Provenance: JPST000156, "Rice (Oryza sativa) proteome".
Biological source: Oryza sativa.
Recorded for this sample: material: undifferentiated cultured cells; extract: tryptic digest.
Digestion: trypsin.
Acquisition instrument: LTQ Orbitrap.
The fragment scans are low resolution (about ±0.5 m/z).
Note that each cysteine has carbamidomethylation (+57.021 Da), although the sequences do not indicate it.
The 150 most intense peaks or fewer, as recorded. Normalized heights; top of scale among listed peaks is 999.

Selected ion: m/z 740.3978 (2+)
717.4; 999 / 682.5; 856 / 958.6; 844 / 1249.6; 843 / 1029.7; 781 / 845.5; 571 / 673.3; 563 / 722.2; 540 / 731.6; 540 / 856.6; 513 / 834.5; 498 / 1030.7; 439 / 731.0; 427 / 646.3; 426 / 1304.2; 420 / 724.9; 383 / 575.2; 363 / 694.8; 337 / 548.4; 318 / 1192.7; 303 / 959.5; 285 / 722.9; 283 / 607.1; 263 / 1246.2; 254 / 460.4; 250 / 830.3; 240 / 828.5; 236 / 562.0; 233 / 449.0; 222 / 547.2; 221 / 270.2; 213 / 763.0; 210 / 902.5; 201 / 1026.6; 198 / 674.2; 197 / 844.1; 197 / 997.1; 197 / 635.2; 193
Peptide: MVGYALQAADILSK 0.99
Modified residues: none
Formula: C66H110N16O20S
Theoretical neutral mass: 1478.7803 Da
Precursor error: +0.5 ppm
Intensity explained: 52%
Bond coverage: 9 of 13
Protein match: Pyruvate dehydrogenase E1 component subunit beta-2, mitochondrial (Os09g0509200, Q0J0H4)
Organism: Oryza sativa
Annotated peaks:
270.2: b3-H2O+
460.4: y4+
575.2: y5+
635.2: b6+
646.3: y6+
717.4: y7+
731.6: parent-H2O++
828.5: y8-NH3+
834.5: b8+
845.5: y8+
958.6: y9+
959.5: y9+ M+1
1029.7: y10+
1030.7: y10+ M+1
1192.7: y11+
1249.6: y12+